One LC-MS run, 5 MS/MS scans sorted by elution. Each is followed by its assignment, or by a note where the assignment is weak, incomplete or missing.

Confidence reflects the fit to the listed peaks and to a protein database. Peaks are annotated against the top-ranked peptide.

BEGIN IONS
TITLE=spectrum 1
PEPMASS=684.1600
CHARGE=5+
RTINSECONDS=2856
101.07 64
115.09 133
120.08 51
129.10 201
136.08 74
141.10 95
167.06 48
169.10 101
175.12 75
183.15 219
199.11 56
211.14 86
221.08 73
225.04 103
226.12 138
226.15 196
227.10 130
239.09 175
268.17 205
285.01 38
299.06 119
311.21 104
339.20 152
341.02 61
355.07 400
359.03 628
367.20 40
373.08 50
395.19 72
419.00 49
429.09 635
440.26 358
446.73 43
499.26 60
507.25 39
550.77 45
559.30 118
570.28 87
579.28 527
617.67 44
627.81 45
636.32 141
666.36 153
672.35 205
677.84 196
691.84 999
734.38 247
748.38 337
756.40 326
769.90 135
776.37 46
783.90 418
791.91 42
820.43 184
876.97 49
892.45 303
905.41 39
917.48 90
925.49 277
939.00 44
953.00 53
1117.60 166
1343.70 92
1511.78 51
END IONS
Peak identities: 175.12: y1 +R | 440.26: y4 +PPA | 666.36: y6 +PE | 892.45: y8 +PE | 446.73: y8 2+ | 1117.60: y10 +PK | 559.30: y10 2+ | 1343.70: y12 +PE | 672.35: y12 2+ | 1511.78: y14 +PA | 756.40: y14 2+ | 791.91: y15 2+ +A | 820.43: y16 2+ +G | 876.97: y17 2+ +L | 925.49: y18 2+ +P | 550.77: b9 2+ | 579.28: b10 2+ +G | 627.81: b11 2+ +P | 691.84: b12 2+ +Q | 748.38: b13 2+ +L | 499.26: b13 3+ | 783.90: b14 2+ +A | 917.48: b17 2+ +PLG | 953.00: b18 2+ +A | 570.28: b10-H2O 2+ | 141.10: int. AP-CO | 169.10: int. AP | 183.15: int. PL-CO | 199.11: int. PE-CO | 211.14: int. PL | 226.12: int. PQ | 226.15: int. PK | 227.10: int. PE | 268.17: int. PLG | 339.20: int. PQL | 395.19: int. PAPE | 101.07: imm(Q)
Best candidate: LRREEAEESGPQLAPLGAPAPEPKPEPEPPAR picked at isotope +1 (prob. 90%)
Bonds covered: 16 of 31
Protein's organism: Homo sapiens

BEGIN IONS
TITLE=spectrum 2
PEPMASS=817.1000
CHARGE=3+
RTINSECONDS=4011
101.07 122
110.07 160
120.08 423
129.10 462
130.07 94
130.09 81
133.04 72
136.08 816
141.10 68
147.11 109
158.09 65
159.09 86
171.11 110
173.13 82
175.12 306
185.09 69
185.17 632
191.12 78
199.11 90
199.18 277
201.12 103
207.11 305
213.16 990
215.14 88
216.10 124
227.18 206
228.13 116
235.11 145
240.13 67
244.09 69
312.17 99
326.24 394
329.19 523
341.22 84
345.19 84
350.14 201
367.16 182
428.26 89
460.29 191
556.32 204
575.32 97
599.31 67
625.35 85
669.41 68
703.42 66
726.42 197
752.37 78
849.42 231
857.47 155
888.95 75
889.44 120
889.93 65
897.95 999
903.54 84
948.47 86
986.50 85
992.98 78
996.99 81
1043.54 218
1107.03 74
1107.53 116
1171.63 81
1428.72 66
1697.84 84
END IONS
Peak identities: 175.12: y1 +R | 329.19: y3 +PG | 428.26: y4 +V | 556.32: y6 +GA | 669.41: y7 +L | 726.42: y8 +G | 857.47: y9 +M | 986.50: y10 +E | 1043.54: y11 +G | 1171.63: y12 +K | 1428.72: y14 +QE | 1697.84: y17 +PGD | 849.42: y17 2+ | 897.95: y18 2+ +P | 948.47: y19 2+ +T | 213.16: b2 +LV | 326.24: b3 +L | 158.09: y1-NH3 | 312.17: y3-NH3 | 888.95: y18-H2O 2+ | 889.44: y18-NH3 2+ | 996.99: y20-NH3 2+ | 185.17: a2 | 171.11: int. GL | 199.11: int. TP | 199.18: int. LI-CO | 216.10: int. NT | 227.18: int. LI | 228.13: int. IN | 244.09: int. DQ | 341.22: int. LIN | 367.16: int. PPGD | 101.07: imm(Q)
Best candidate: LVLINTPPGDQEKGEMGLGAVPGR picked at isotope +1 (prob. 55%); LVLIN(deam)TPPGDQEKGEMGLGAVPGR (prob. 35%)
Protein's organism: Homo sapiens

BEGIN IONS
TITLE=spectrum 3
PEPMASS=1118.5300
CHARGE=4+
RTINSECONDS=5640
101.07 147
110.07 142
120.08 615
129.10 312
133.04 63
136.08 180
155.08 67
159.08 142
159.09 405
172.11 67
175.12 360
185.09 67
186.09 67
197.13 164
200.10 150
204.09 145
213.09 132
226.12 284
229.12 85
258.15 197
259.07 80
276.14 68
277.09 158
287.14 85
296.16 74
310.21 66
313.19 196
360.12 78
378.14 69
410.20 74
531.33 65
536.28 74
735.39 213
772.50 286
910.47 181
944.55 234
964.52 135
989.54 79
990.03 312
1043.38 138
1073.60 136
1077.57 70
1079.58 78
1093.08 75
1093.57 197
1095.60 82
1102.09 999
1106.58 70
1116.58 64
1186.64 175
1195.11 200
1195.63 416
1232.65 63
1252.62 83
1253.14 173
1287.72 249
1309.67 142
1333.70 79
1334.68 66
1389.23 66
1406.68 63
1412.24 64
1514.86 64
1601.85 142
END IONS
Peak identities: 175.12: y1 +R | 531.33: y4 +KVE | 772.50: y6 +KL | 944.55: y8 +GD | 1073.60: y9 +E | 1287.72: y11 +TL | 1514.86: y13 +QV | 989.54: y18 2+ | 1102.09: y20 2+ +PQ | 1195.11: y21 2+ +W | 200.10: b2 +QA | 313.19: b3 +I | 287.14: y2-NH3 | 1093.08: y20-H2O 2+ | 1093.57: y20-NH3 2+ | 296.16: b3-NH3 | 410.20: b4-H2O | 1043.38: b9-NH3 | 101.07: a1 | 172.11: a2 | 159.08: int. TG | 186.09: int. GQ | 226.12: int. PQ | 229.12: int. ID | 276.14: int. AGF | 120.08: imm(F) | 133.04: imm(C(cam)) | 159.09: imm(W) | 990.03: y18 2+ isotope
Best candidate: QAIDDDC(cam)NQTGQMTAGFLDWPQGTFASQVTLEGDKLKVER picked at isotope +1 (prob. 80%); none of these (prob. 20%)

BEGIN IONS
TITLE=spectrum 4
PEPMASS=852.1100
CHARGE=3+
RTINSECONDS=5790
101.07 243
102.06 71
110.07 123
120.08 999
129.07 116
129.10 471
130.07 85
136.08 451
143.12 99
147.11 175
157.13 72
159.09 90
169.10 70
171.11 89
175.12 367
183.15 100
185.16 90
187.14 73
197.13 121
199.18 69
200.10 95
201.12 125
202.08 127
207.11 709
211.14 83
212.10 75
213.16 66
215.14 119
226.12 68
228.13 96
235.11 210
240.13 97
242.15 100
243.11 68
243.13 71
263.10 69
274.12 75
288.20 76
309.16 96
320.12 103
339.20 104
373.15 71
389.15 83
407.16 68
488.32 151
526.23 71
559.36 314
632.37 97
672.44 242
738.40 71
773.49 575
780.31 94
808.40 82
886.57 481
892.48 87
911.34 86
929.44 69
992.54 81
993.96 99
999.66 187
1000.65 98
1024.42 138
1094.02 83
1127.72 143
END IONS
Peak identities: 175.12: y1 +R | 288.20: y2 +L | 488.32: y4 +SI | 559.36: y5 +A | 672.44: y6 +L | 773.49: y7 +T | 886.57: y8 +L | 999.66: y9 +L | 1127.72: y10 +Q | 235.11: b2 +SF | 407.16: b4 +DG | 992.54: y18-NH3 2+ | 389.15: b4-H2O | 207.11: a2 | 187.14: int. LT-CO | 197.13: int. LT-H2O | 200.10: int. AQ | 201.12: int. SI | 215.14: int. LT | 242.15: int. QL | 263.10: int. FD | 320.12: int. FDG | 101.07: imm(Q) | 102.06: imm(E) | 120.08: imm(F)
Best candidate: SFDGFSSAQKN(deam)QEQLLTLASILR (prob. 45%); SFDGFSSAQ(deam)KNQEQLLTLASILR (prob. 30%); SFDGFSSAQKNQ(deam)EQLLTLASILR (prob. 20%)
Protein's organism: Homo sapiens

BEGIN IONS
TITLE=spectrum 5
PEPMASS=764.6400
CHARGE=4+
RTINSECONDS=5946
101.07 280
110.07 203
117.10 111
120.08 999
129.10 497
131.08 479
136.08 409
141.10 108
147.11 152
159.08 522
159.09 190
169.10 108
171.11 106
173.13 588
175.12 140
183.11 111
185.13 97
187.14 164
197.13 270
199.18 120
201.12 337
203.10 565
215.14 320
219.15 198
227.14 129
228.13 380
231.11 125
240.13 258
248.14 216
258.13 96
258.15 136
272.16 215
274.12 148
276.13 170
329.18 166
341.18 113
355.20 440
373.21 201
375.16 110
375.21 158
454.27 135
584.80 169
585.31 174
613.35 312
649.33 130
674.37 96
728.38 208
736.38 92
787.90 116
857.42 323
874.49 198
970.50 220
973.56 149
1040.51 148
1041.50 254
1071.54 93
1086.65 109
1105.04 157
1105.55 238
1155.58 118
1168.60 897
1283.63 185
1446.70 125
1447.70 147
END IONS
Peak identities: 147.11: y1 +K | 613.35: y4 +FYR | 728.38: y5 +D | 857.42: y6 +E | 970.50: y7 +I | 1071.54: y8 +T | 1168.60: y9 +P | 584.80: y9 2+ | 1283.63: y10 +D | 1446.70: y11 +Y | 787.90: y12 2+ +K | 1105.04: y18 2+ | 159.08: b2 +SA | 272.16: b3 +L | 373.21: b4 +T | 129.10: y1-H2O | 355.20: b4-H2O | 454.27: b5-H2O | 1155.58: b21-NH3 2+ | 131.08: a2 | 173.13: int. TV-CO | 183.11: int. TV-H2O | 185.13: int. AL | 187.14: int. LT-CO | 197.13: int. LT-H2O | 201.12: int. TV | 215.14: int. LT | 228.13: int. VQ | 240.13: int. EK-H2O | 248.14: int. QF-CO | 258.15: int. EK | 276.13: int. QF | 329.18: int. TVQ | 375.21: int. VQF | 101.07: imm(Q) | 120.08: imm(F) | 136.08: imm(Y) | 1447.70: y11 isotope
Best candidate: SALTVQFVTGSFIEKYDPTIEDFYRK picked at isotope +1 (prob. 75%); SALTVQ(deam)FVTGSFIEKYDPTIEDFYRK (prob. 15%)
Protein's organism: Homo sapiens

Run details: Sample origin: Homo sapiens. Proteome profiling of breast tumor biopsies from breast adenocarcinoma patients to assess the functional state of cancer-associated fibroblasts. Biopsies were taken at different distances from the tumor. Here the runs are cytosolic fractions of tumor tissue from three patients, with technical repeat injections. Tissue biopsy cytosolic protein fraction, digested, label-free LC-MS/MS on Q Exactive. Conditions of this sample: material: breast tumor biopsy tissue; clinical group: breast adenocarcinoma. The peptides result from digestion with trypsin. Fragmentation was done with HCD.